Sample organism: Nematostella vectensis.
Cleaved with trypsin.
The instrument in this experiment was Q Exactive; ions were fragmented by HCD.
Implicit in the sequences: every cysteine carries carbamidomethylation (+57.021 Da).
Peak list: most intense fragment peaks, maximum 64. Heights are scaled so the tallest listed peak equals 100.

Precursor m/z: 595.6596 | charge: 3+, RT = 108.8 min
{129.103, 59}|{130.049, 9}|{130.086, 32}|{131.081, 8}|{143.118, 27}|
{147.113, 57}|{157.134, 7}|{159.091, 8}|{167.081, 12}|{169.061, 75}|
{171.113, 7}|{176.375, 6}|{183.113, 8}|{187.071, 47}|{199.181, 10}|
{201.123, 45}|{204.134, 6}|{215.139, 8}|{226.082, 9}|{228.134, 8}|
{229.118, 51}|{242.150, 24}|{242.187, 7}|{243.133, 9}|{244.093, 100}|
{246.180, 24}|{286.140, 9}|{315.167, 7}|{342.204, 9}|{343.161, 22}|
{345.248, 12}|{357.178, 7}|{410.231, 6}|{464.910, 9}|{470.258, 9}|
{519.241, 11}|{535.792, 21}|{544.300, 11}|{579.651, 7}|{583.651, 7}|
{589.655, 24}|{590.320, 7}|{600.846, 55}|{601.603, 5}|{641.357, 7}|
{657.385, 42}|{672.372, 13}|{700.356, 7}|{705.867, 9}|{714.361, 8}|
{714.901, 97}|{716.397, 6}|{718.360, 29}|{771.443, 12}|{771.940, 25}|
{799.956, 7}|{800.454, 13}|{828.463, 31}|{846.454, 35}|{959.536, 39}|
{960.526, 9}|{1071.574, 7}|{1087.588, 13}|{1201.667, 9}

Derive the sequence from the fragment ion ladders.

The neutral mass of the precursor (m/z 595.6596, 3+) is 1783.957 Da.

The y series is read from the C-terminus and starts from water plus a proton (19.018):
y1 147.113: +128.095 = K
y2 246.180: +99.067 = V
y3 345.248: +99.068 = V
y(n) 718.360: +373.112 = an unresolved gap
y(n) 846.454: +128.094 = K
y(n) 959.536: +113.082 = L/I
y(n) 1087.588: +128.052 = Q
Difference between MH+ and the last y ion: 697.38 = an unresolved gap

Reading the b ions from the N-terminus, with a proton (1.007) as the start:
b1 130.049: +129.042 = possibly E
b2 187.071: +57.022 = G
b3 244.093: +57.022 = G
b4 357.178: +113.085 = L/I

Given the precursor mass, the b ion at 357.178 and the y ion at 1087.588 break bonds that are 341.21 apart: an unresolved gap

Putting the steps together: [129.042]GGL[341.21]QLK[373.112]VVK. This is not a full sequence. I and L are not distinguished.

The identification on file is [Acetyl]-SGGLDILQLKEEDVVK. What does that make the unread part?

- [Acetyl]-S: calculated 129.043, observed 129.042
- DIL: calculated 341.195, observed 341.21
- EED: calculated 373.112, observed 373.112
Peptide mass: 1783.957 Da (calculated).

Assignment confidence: 99%
Interpreted peaks: b3 at 244.093; y12²⁺ at 714.901; b2-H2O at 169.061; y1-H2O at 129.103; y1 at 147.113; y10²⁺ at 600.846; internal LD at 229.118; b2 at 187.071; internal LD-CO at 201.123; y11²⁺ at 657.385; y8 at 959.536; y7 at 846.454; y1-NH3 at 130.086; y15²⁺ at 828.463; y6 at 718.360; internal GL-CO at 143.118; y2 at 246.180; internal LQ at 242.150; precursor-H2O³⁺ at 589.655; internal GGLD at 343.161; y9-NH3²⁺ at 535.792; y9 at 1087.588; y13²⁺ at 771.443; y3 at 345.248; y9²⁺ at 544.300; internal GLD at 286.140; b3-H2O at 226.082; b1 at 130.049; internal DILQ at 470.258; internal LDI at 342.204; internal GGL at 228.134; internal GL at 171.113; b4 at 357.178; y6-H2O at 700.356; b11-NH3²⁺ at 590.320; y14²⁺ at 799.956; internal LK at 242.187